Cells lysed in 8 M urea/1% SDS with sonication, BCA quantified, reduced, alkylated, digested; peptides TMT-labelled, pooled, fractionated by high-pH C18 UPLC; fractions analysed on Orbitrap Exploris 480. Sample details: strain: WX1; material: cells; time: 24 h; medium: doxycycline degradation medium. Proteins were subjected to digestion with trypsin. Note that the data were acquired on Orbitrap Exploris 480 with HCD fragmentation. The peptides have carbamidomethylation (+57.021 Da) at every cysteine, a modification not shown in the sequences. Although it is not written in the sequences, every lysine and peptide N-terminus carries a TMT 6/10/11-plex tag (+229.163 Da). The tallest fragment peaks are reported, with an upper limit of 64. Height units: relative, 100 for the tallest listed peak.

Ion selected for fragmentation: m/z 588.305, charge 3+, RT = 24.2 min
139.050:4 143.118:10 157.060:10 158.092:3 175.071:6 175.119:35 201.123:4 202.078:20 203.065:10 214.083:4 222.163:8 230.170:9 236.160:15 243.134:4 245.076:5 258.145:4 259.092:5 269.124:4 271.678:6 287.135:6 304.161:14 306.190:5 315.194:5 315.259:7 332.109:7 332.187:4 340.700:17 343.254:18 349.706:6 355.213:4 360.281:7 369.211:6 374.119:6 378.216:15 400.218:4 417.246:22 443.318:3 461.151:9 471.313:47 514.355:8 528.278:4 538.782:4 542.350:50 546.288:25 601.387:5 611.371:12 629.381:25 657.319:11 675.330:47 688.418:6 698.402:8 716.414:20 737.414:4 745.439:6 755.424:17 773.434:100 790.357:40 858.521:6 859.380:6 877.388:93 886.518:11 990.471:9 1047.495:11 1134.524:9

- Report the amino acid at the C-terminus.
  R, arginine.

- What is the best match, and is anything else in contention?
  IQASSGLSDEEIER, firm, 99%

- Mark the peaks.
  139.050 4 unassigned
143.118 10 unassigned
157.060 10 int. SS-H2O
158.092 3 y1-NH3
175.071 6 int. SS
175.119 35 y1
201.123 4 int. LS
202.078 20 unassigned
203.065 10 int. SD
214.083 4 unassigned
222.163 8 unassigned
230.170 9 whole tag
236.160 15 unassigned
243.134 4 int. EI
245.076 5 int. DE
258.145 4 int. SGL
259.092 5 int. EE
269.124 4 unassigned
271.678 6 unassigned
287.135 6 y2-NH3
304.161 14 y2
306.190 5 unassigned
315.194 5 unassigned
315.259 7 a1
332.109 7 int. SDE
332.187 4 unassigned
340.700 17 unassigned
343.254 18 b1
349.706 6 unassigned
355.213 4 unassigned
360.281 7 unassigned
369.211 6 unassigned
374.119 6 int. DEE
378.216 15 unassigned
400.218 4 y3-NH3
417.246 22 y3
443.318 3 a2
461.151 9 int. SDEE
471.313 47 b2
514.355 8 a3
528.278 4 y4-H2O
538.782 4 unassigned
542.350 50 b3
546.288 25 y4
601.387 5 a4
611.371 12 b4-H2O
629.381 25 b4
657.319 11 y5-H2O
675.330 47 y5
688.418 6 a5
698.402 8 b5-H2O
716.414 20 b5
737.414 4 unassigned
745.439 6 a6
755.424 17 b6-H2O
773.434 100 b6
790.357 40 y6
858.521 6 a7
859.380 6 y7-H2O
877.388 93 y7
886.518 11 b7
990.471 9 y8
1047.495 11 y9
1134.524 9 y10

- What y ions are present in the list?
  y1, y2, y3, y4, y5, y6, y7, y8, y9 and y10.

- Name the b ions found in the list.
  b1, b2, b3, b4, b5, b6 and b7.